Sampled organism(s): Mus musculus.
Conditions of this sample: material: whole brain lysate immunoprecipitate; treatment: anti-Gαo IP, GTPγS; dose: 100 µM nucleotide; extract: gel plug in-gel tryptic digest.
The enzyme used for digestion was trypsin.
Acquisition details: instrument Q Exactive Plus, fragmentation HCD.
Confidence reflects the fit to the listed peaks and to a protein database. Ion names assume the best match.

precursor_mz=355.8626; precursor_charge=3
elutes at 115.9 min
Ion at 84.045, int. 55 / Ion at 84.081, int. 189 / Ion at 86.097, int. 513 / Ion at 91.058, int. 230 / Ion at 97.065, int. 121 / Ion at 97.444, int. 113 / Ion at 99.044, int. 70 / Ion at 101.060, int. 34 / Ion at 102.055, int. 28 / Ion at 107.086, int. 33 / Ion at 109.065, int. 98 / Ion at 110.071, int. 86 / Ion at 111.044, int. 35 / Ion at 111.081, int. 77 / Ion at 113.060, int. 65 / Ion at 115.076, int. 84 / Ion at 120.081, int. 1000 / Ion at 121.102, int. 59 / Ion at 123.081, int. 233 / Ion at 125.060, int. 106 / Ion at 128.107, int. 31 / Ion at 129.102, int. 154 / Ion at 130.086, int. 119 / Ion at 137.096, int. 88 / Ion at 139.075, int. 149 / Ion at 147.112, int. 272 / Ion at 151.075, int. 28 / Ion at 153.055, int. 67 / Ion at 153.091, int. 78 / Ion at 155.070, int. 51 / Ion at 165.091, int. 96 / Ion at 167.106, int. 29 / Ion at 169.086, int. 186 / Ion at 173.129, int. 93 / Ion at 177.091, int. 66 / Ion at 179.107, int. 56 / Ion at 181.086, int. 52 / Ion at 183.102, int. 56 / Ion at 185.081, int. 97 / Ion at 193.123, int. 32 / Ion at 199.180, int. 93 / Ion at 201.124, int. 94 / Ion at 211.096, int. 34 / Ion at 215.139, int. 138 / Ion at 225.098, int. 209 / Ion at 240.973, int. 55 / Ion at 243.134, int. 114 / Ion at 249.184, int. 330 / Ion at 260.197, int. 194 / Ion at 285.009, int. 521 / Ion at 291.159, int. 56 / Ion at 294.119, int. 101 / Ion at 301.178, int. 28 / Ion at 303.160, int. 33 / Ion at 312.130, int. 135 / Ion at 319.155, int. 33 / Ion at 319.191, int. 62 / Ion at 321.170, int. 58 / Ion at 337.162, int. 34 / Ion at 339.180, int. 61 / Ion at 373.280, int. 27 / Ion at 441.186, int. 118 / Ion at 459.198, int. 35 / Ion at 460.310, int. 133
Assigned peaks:
| m/z | ion |
|---|---|
| 147.112 | y1 |
| 260.197 | y2 |
| 373.280 | y3 |
| 460.310 | y4 |
| 225.098 | b2 |
| 312.130 | b3 |
| 459.198 | b4 |
| 129.102 | y1-H2O |
| 130.086 | y1-NH3 |
| 294.119 | b3-H2O |
| 441.186 | b4-H2O |
| 84.081 | Imm-K-NH3 |
| 86.097 | Imm-L/I |
| 110.071 | Imm-H |
| 120.081 | Imm-F |
Candidate peptides:
1. SHSFFSLLK	99%
Calculated monoisotopic mass: 1064.5655 Da | Error: +0.5 ppm | Protein match: APC membrane recruitment protein 2 (Amer2, Q8CCJ4) | Taxon: Mus musculus